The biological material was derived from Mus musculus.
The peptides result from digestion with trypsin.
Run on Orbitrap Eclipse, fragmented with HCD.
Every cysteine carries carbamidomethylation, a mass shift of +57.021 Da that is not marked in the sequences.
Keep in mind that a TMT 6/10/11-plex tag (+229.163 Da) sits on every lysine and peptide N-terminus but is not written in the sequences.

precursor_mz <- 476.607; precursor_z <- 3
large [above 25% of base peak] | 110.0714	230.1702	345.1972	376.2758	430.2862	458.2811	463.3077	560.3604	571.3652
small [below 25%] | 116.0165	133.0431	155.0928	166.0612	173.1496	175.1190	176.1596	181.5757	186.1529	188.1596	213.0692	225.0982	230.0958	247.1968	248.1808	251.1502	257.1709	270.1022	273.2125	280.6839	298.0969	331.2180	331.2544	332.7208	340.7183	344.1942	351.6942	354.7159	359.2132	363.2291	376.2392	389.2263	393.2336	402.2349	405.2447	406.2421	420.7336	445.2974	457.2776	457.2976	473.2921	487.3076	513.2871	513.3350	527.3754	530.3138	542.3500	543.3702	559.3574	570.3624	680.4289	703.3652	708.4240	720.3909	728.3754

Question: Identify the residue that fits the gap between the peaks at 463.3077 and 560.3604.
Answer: A gap of 97.0527 fits proline (P), residue mass 97.0528.

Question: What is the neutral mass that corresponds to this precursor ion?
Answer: In daltons, 1426.799, from (m/z − 1.00728) × 3.

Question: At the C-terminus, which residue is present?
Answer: The residue is lysine (K).

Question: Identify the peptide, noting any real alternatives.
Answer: DLLHCPSK
Est. probability: 99%
Could also be: n/a

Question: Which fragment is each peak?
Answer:
mz,ion
110.0714,imm H
133.0431,imm C(cam)
230.1702,whole tag
251.1502,internal LH
270.1022,internal HC-CO
280.6839,y3++
298.0969,internal HC
345.1972,b1
351.6942,y4-H2O++
354.7159,b4++
376.2758,y1
430.2862,a2
445.2974,y2-H2O
458.2811,b2
463.3077,y2
542.3500,y3-H2O
543.3702,a3
560.3604,y3
571.3652,b3
680.4289,a4
703.3652,y4-NH3
708.4240,b4
720.3909,y4

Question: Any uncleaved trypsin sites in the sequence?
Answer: Missed sites: 0.

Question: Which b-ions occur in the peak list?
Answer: b1, b2, b3 and b4.

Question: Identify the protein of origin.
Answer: Autophagy protein 5 (Atg5, Q99J83), residues 111 to 118.

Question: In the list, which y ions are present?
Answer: y1, y2, y3 and y4.